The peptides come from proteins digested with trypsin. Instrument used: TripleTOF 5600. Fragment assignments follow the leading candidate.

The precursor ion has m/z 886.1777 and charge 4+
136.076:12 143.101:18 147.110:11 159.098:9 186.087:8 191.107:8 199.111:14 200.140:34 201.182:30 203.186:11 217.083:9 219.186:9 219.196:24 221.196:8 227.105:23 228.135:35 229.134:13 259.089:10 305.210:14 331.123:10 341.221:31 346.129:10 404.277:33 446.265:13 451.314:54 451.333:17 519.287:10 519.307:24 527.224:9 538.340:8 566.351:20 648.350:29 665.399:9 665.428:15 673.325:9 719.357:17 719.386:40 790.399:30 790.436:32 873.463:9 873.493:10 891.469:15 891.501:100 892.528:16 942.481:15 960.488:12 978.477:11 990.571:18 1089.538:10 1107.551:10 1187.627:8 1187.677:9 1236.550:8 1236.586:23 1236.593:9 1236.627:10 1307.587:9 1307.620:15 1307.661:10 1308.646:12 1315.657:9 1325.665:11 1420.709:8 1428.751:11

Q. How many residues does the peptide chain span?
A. 28 residues in total.

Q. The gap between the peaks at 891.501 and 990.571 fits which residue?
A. Subtraction gives 99.070, which matches the residue mass of valine (V) (99.068).

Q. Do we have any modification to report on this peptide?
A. Yes, modified as follows: an iTRAQ 8-plex tag on the N-terminus and an iTRAQ 8-plex tag on K28.

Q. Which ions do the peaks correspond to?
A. internal-NA = 186.087 | internal-LN-CO = 200.140 | internal-SE = 217.083 | internal-LN = 228.135 | internal-EE = 259.089 | tag ion = 305.210 | internal-SQD = 331.123 | b1+ = 404.277 | y5++ = 446.265 | y1+ = 451.314 | b2+ = 519.307 | y2+ = 566.351 | b3+ = 648.350 | b4+ = 719.386 | b5+ = 790.436 | b6-H2O+ = 873.463 | y5-H2O+ = 873.493 | b6+ = 891.469 | y5+ = 891.501 | b7-H2O+ = 960.488 | y6+ = 990.571 | b8-H2O+ = 1089.538 | b8+ = 1107.551 | b9+ = 1236.586 | b10+ = 1307.620 | b11+ = 1420.709

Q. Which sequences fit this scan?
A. (itraq8)-VDEAATSEEALNADASQDAEMVVPEVDK(itraq8)
Chance of being right: 0.99

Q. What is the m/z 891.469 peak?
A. The ion observed at m/z 891.469 is b6+. It represents the first 6 residues (VDEAAT), charge 1+.

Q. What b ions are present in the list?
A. b1, b2, b3, b4, b5, b6, b8, b9, b10 and b11.